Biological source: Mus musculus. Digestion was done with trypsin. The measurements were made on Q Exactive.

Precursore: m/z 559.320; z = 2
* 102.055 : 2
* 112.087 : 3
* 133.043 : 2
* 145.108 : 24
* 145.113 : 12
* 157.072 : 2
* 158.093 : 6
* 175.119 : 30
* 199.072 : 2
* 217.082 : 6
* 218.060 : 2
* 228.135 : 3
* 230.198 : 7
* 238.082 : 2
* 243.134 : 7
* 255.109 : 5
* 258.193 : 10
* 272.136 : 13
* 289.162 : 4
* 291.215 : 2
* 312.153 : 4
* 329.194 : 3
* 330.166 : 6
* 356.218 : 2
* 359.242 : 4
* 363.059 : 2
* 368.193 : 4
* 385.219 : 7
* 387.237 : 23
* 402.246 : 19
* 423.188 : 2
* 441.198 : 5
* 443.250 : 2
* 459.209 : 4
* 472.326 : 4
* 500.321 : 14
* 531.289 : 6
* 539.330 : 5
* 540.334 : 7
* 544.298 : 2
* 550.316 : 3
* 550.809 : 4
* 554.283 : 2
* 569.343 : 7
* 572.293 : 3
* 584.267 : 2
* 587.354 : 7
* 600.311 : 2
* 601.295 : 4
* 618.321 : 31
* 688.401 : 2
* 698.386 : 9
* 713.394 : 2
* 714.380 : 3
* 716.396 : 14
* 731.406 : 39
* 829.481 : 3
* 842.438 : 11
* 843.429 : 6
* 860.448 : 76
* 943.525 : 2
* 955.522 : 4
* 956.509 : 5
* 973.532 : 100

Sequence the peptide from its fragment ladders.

Charge 2+ and m/z 559.320 put the neutral mass of the precursor at 1116.625 Da.

y series | from C-terminus | start H2O + H+ (19.018):
y1 175.119: +156.101 = R
y2 289.162: +114.043 = N
y3 402.246: +113.084 = L/I
y4 531.289: +129.043 = E
y5 618.321: +87.032 = S
y6 731.406: +113.085 = L/I
y7 860.448: +129.042 = E
Last y -> MH+ (whole peptide): 257.18 = L/I with the terminal +144.10

Start at 1.007 (a proton) and follow the b series from the N-terminus:
b1 258.193: +257.186 = L/I with the terminal +144.10
b2 387.237: +129.044 = E
b3 500.321: +113.084 = L/I
b4 587.354: +87.033 = S
b5 716.396: +129.042 = E
b6 829.481: +113.085 = L/I
b7 943.525: +114.044 = N
How far from the last b ion to MH+ minus water? 156.10 = R

For the matched peptide, [iTRAQ4plex]-IEISELNR, the calculated mass is 1116.626 Da. Telling L from I takes more than these masses.

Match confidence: very high, 99%
Marked peaks: y1 = 175.119, y2 = 289.162, y3 = 402.246, y4 = 531.289, y5 = 618.321, y6 = 731.406, y7 = 860.448, b1 = 258.193, b2 = 387.237, b3 = 500.321, b4 = 587.354, b5 = 716.396, b6 = 829.481, b7 = 943.525, y1-NH3 = 158.093, y2-NH3 = 272.136, y3-NH3 = 385.219, y5-H2O = 600.311, y5-NH3 = 601.295, y6-H2O = 713.394, y6-NH3 = 714.380, y7-H2O = 842.438, y7-NH3 = 843.429, b4-H2O = 569.343, b5-H2O = 698.386, a1 = 230.198, a2 = 359.242, a3 = 472.326, a5 = 688.401, precursor-H2O^2 = 550.316, precursor-NH3^2 = 550.809, int(SE-H2O) = 199.072, int(SE) = 217.082, int(LN) = 228.135, int(EI) = 243.134, int(EIS-H2O) = 312.153, int(EIS) = 330.166, int(ISEL) = 443.250, int(EISE) = 459.209, immonium E = 102.055, immonium R-NH3 = 112.087, tag ion = 145.108